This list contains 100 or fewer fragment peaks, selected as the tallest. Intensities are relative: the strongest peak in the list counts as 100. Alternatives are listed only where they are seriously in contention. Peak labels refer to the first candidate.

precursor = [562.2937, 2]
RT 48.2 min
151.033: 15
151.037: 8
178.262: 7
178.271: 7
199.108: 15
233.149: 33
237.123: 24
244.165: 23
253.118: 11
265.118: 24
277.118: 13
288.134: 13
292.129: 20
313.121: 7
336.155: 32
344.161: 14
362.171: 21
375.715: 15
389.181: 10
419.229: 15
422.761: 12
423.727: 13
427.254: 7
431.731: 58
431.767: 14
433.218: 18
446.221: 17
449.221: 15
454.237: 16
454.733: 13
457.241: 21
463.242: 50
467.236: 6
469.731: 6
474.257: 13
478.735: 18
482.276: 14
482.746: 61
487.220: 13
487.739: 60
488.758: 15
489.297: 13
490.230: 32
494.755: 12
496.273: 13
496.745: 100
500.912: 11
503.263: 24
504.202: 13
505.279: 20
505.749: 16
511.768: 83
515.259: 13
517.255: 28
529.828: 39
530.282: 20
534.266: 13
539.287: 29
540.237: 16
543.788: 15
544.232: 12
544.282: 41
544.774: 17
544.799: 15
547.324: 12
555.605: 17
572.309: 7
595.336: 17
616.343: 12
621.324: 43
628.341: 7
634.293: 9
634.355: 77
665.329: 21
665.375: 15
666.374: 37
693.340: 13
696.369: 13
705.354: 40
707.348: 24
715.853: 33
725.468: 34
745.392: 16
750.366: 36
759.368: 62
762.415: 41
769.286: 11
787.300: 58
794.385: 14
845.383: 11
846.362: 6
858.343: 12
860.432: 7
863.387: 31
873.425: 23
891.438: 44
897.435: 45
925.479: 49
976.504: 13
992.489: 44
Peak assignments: 233.149 y2 +TI, 419.229 y3 +W, 547.324 y4 +K, 634.355 y5 +S, 762.415 y6 +Q, 925.479 y7 +Y, 463.242 y7(2+), 511.768 y8(2+) +P, 199.108 b2 +TP, 362.171 b3 +Y, 490.230 b4 +Q, 705.354 b6 +SK, 891.438 b7 +W, 446.221 b7(2+), 992.489 b8 +T, 496.745 b8(2+), 616.343 y5-H2O, 745.392 y6-NH3, 454.237 y7-H2O(2+), 454.733 y7-NH3(2+), 344.161 b3-H2O, 873.425 b7-H2O, 487.739 b8-H2O(2+), 389.181 PYQ internal, 503.263 SKWT internal
Proposed sequence: TPYQSKWTI (confidence 99%)
Modified residues: none
Elemental formula: C53H78N12O15
Calculated monoisotopic mass: 1122.5710 Da
Explained intensity: 37%
Bonds covered: 8 of 8
Protein match: Replication protein A 70 kDa DNA-binding subunit (RPA1, P27694)
Residues: 191-199
Neutral mass: 1122.573 Da
Order taken from the database: none

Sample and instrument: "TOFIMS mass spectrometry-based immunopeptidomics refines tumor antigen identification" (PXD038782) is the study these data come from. The sample was prepared from Homo sapiens. Recorded for this sample: extract: HLA ligand immunoaffinity purification; method: Orbitrap Fusion Lumos DDA. No protease step here; the peptides were measured undigested. Fragment ions were generated by CID.